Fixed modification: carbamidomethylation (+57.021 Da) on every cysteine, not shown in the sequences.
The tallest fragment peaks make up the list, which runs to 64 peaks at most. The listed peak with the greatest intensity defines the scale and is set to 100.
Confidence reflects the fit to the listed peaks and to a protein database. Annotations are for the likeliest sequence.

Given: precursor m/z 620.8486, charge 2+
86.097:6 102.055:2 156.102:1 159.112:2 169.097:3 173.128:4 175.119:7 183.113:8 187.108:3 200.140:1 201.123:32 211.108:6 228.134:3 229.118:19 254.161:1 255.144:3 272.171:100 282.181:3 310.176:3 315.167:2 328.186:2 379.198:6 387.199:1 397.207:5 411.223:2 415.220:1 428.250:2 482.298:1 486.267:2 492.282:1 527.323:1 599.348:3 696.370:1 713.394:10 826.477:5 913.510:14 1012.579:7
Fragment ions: 175.119: y1; 272.171: y2; 387.199: y3; 486.267: y4; 599.348: y5; 713.394: y6; 826.477: y7; 913.510: y8; 1012.579: y9; 229.118: b2; 328.186: b3; 415.220: b4; 254.161: y2-H2O; 255.144: y2-NH3; 696.370: y6-NH3; 211.108: b2-H2O; 310.176: b3-H2O; 397.207: b4-H2O; 102.055: a1; 201.123: a2; 159.112: int(VS-CO); 169.097: int(VS-H2O); 187.108: int(VS); 200.140: int(LN-CO); 228.134: int(LN); 315.167: int(SLN); 428.250: int(SLNL); 86.097: immonium L/I
Peptide: EVVSLNLVDPR, 99%
Chemical formula: C54H93N15O18
Calculated monoisotopic mass: 1239.6823 Da
Neutral mass: 1239.683 Da
Residues the ladder does not order: E1-V2

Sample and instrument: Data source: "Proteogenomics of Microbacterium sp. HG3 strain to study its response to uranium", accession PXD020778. The sample comes from Microbacterium sp. Sample details: strain: HG3. enzyme=trypsin. The spectra were recorded on Q Exactive HF.